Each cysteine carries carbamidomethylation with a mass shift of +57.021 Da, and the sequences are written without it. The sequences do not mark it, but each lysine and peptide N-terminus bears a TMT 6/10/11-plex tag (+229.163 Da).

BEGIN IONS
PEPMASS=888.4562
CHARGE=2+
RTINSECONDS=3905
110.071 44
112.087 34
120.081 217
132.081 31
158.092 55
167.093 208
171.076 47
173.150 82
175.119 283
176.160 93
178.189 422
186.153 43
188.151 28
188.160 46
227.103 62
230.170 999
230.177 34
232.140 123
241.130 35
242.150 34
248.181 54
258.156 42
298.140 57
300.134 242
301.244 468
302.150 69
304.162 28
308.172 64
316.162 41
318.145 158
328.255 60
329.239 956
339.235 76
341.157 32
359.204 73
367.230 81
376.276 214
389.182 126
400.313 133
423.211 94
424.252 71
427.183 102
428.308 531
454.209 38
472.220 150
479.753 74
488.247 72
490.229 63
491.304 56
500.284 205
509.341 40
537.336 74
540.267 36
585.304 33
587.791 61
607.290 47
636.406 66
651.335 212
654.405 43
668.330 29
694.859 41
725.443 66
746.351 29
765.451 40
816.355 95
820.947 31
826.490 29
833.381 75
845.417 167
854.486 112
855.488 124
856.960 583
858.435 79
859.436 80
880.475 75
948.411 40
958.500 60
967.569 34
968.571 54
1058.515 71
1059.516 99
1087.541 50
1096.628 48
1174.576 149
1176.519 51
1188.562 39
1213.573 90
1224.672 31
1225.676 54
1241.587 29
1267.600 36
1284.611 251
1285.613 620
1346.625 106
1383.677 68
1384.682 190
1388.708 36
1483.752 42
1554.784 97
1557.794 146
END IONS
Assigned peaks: tag ion at 230.170, b1 at 329.239, b2 at 428.308, a1 at 301.244, y1 at 175.119, y11-CH4SO at 1284.611, a2 at 400.313, b6 at 854.486, internal PEAE at 427.183, y7-CH4SO 13C at 859.436, y7-CH4SO at 858.435, y3-CH4SO at 359.204, y4-CH4SO at 488.247, y9-CH4SO at 1058.515, y12-CH4SO at 1383.677, b5 at 725.443, internal PEA at 298.140, y1-NH3 at 158.092, b4 at 654.405, y2-CH4SO at 258.156, internal PEAEL at 540.267, imm(R-NH3) at 112.087, b7 at 967.569, b9 at 1224.672, internal PEAELQ at 668.330, a6 at 826.490
Suggested sequence: VVPEAELQEETM(+15.99)R, probability 0.99
Mods: oxidation on M12 | Elemental formula: C72[13C]4H127N18[15N]O27S | Mass error: +0.2 ppm | From protein: Enoyl-CoA hydratase domain-containing protein 3, mitochondrial (ECHDC3, Q96DC8) | Position in protein: 223-235 | Taxon: Homo sapiens

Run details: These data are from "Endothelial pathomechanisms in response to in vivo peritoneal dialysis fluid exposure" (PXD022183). Organism: Homo sapiens. The proteins underwent trypsin digestion. Recorded with HCD fragmentation (instrument: Q Exactive).